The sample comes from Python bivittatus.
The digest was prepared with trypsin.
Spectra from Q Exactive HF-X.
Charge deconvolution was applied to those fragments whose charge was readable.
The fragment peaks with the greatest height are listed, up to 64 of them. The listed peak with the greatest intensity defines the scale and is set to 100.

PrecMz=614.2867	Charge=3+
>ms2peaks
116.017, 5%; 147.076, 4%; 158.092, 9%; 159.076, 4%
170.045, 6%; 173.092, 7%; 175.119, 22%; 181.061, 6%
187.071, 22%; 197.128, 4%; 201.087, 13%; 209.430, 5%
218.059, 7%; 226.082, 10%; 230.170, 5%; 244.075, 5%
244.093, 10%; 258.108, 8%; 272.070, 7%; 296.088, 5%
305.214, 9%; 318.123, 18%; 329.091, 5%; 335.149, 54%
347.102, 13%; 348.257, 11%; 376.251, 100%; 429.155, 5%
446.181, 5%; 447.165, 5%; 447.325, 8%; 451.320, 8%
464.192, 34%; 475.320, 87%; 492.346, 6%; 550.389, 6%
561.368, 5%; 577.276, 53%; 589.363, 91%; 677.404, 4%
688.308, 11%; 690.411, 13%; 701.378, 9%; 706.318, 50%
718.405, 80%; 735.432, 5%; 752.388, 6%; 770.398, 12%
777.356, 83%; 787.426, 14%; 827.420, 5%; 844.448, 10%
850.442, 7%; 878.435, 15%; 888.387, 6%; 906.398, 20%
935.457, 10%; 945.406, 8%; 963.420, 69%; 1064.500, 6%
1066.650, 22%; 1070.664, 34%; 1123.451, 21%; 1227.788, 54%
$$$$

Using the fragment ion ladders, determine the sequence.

The precursor at m/z 614.2867 with charge 3+ has a neutral mass of 1839.838 Da.

Start at 19.018 (water plus a proton) and follow the y series from the C-terminus:
y1 175.119: +156.101 = R
y2 335.149: +160.030 = C(+57.02)
y3 464.192: +129.043 = E
y4 577.276: +113.084 = L/I
y5 706.318: +129.042 = E
y6 777.356: +71.038 = A
y7 906.398: +129.042 = E
y8 963.420: +57.022 = G
y9 1123.451: +160.031 = C(+57.02)
Last y ion to MH+: 717.39 = a gap, left open

b series read N-terminus first; origin at a proton (1.007):
b1 376.251: +375.244 = A with the terminal +304.21
b2 475.320: +99.069 = V
b3 589.363: +114.043 = N
b4 718.405: +129.042 = E
b5 878.435: +160.030 = C(+57.02)
b6 935.457: +57.022 = G
b7 1064.500: +129.043 = E

(tmtpro)-AVNEC(cam)GEAEIEC(cam)R matches; calculated mass 1839.842 Da. Caveat: nothing in these steps tells L from I.

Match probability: 99%
Interpreted peaks: y1-17 = 158.092, internal-GE-28 = 159.076, internal-EA-28 = 173.092, y1 = 175.119, internal-GE = 187.071, internal-EA = 201.087, internal-C(cam)G = 218.059, internal-NE-18 = 226.082, internal-NE = 244.093, internal-GEA = 258.108, cleaved tag = 305.214, y2-17 = 318.123, internal-EC(cam)G-18 = 329.091, y2 = 335.149, internal-EC(cam)G = 347.102, a1 = 348.257, b1 = 376.251, y3-18 = 446.181, y3-17 = 447.165, a2 = 447.325, y3 = 464.192, b2 = 475.320, a3 = 561.368, y4 = 577.276, b3 = 589.363, y5-18 = 688.308, a4 = 690.411, b4-17 = 701.378, y5 = 706.318, b4 = 718.405, y6 = 777.356, a5 = 850.442, b5 = 878.435, y7-18 = 888.387, y7 = 906.398, b6 = 935.457, y8-18 = 945.406, y8 = 963.420, b7 = 1064.500, y9 = 1123.451